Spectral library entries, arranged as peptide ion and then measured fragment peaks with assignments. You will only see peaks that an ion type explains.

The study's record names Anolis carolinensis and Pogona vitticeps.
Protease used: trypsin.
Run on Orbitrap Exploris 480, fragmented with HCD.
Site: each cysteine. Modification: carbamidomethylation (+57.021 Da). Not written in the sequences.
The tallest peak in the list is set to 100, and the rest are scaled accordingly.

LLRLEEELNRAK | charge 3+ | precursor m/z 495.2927
129.103	38	y1-H2O
130.087	16	y1-NH3
199.182	36	a2
201.124	69	y2-NH3
218.150	18	y2
301.194	46	y5^2
356.709	24	y6-H2O^2
383.280	27	b3
488.294	95	y4
489.290	21	parent-H2O^3
601.381	82	y5
625.401	54	b5
629.347	32	y10^2
676.880	41	y11-H2O^2
685.898	100	y11^2
730.419	30	y6
754.448	60	b6
883.497	57	b7
Assignment confidence: 99%

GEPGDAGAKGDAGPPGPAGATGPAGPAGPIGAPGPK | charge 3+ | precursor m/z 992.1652
127.087	13	internal-PG-CO
155.082	24	internal-PG
226.119	28	internal-AGP
244.167	17	y2
270.110	36	internal-PGD
341.146	15	b4
398.242	100	y4
481.281	22	y11^2
509.791	16	y12^2
526.309	22	y6
593.834	52	y14^2
622.345	36	y15^2
736.442	36	y8
793.466	46	y9
820.940	21	y20^2
840.397	13	b10
897.975	14	y22^2
946.502	46	y23^2
961.549	97	y11
1018.571	79	y12
1083.482	27	b13
1089.606	20	y13
1186.665	81	y14
1243.684	73	y15
1334.612	20	b16
1344.729	40	y16
1472.790	17	y18
1502.711	13	b18
Assignment confidence: 99%